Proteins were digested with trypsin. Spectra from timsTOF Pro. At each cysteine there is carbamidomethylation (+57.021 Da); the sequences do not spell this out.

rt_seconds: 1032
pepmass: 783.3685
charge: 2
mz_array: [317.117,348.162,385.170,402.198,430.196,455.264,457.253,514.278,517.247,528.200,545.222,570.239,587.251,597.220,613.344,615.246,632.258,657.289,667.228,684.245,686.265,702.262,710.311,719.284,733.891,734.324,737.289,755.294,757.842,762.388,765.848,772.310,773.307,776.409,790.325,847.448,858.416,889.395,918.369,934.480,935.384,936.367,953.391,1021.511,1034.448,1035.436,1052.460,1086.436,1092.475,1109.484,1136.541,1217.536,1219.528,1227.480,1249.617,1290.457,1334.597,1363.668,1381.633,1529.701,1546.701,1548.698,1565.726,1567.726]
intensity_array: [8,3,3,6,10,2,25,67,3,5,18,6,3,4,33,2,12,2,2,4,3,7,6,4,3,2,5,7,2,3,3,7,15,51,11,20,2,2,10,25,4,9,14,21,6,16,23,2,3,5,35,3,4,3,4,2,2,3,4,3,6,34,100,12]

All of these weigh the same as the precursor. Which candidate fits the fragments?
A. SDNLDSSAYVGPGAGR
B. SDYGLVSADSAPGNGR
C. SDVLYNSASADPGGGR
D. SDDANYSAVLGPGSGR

It's A: SDNLDSSAYVGPGAGR.

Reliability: near certain
Assignments:
1565.726 prec
514.278 y6
776.409 y8
1136.541 y12
613.344 y7
457.253 y5
934.480 y10
1052.460 b10
1021.511 y11
847.448 y9
545.222 b5
1035.436 b10-NH3
773.307 b8-NH3
953.391 b9
632.258 b6
790.325 b8
430.196 b4
936.367 b9-NH3
772.310 b8-H2O
702.262 b7-NH3
1034.448 b10-H2O
402.198 a4
1109.484 b11
528.200 b5-NH3
719.284 b7
935.384 b9-H2O
1249.617 y13
1363.668 y14
1334.597 b14